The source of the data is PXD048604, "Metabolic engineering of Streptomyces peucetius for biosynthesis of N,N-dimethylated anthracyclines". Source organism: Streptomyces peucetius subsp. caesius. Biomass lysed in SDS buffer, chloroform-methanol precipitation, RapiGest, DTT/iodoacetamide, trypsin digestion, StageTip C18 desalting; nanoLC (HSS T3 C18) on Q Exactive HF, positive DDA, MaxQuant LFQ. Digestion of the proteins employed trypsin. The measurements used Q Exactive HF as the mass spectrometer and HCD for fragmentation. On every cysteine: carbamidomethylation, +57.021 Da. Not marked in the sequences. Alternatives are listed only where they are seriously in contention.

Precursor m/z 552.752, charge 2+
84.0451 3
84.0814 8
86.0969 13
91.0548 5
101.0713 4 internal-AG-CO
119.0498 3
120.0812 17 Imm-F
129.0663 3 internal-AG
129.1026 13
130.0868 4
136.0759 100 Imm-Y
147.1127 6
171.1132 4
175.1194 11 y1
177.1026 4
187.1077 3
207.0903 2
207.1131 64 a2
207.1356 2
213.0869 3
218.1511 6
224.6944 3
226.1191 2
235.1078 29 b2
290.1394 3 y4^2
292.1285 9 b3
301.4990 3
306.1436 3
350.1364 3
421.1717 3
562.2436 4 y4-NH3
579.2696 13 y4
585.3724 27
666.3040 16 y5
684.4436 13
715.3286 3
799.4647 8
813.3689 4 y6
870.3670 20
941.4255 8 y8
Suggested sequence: YAGFSPCFR (99%)
Molecular formula: C51H69N13O13S | Explained intensity: 63% | Source protein: Serine--tRNA ligase (serS, A0ABY6I898)
Probable co-eluting peptide: AYADVPTLVR (2+, m/z 552.81): b3 306.1436, b4 421.1717, y5 585.3724, y6 684.4436, y7 799.4647